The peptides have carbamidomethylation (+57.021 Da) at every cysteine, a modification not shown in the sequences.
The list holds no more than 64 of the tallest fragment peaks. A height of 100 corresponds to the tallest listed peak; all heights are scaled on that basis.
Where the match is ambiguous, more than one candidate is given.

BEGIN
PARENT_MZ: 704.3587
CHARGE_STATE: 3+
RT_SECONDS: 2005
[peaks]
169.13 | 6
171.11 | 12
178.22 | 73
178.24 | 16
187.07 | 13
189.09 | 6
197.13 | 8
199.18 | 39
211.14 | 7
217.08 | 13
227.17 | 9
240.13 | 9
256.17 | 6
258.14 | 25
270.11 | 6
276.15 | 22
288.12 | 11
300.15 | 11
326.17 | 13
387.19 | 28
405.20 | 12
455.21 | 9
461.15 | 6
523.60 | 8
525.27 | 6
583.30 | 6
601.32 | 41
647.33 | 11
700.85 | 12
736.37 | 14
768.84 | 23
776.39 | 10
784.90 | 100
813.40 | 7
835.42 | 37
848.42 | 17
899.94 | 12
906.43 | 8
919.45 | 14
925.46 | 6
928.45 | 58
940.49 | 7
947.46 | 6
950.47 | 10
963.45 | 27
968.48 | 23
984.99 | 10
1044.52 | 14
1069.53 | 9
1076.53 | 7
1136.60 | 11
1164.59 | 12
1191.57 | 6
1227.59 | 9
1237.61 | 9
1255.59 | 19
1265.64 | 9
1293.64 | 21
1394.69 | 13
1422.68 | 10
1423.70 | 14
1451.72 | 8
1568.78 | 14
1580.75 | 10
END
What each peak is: 276.15 y2 +EK, 405.20 y3 +E, 601.32 y5 +PV, 947.46 y9, 1044.52 y10 +P, 700.85 y13++ +AER, 736.37 y14++ +A, 1568.78 y15 +P, 784.90 y15++, 835.42 y16++ +T, 899.94 y17++ +E, 928.45 y18++ +G, 984.99 y19++ +L, 256.17 b3 +AAL, 1164.59 b12, 258.14 y2-H2O, 387.19 y3-H2O, 583.30 y5-H2O, 776.39 y15-NH3++, 919.45 y18-H2O++, 1136.60 a12, 169.13 internal PV-CO, 171.11 internal LG, 187.07 internal GE, 189.09 internal ST, 197.13 internal PV, 240.13 internal PAA, 270.11 internal GET-H2O, 288.12 internal GET, 300.15 internal LGE, 326.17 internal PVE, 455.21 internal PVEE, 525.27 internal PAAER
Candidate: AALGETPAAERPASSTPVEEK
Reliability: very strong, 99%
Mods: none; Calculated monoisotopic mass: 2110.0542 Da; Error: +0.0 ppm; Bond coverage: 12 of 20; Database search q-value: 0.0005; Stretches of unproven order: A9-R11, A13-T16, P17-V18, E20-K21

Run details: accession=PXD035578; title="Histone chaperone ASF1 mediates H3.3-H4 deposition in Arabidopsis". Species sampled: Arabidopsis thaliana. Sample conditions: strain: Col-0; method: IP-MS, 140 min gradient, Orbitrap. The sample was digested using trypsin. Acquired with HCD fragmentation.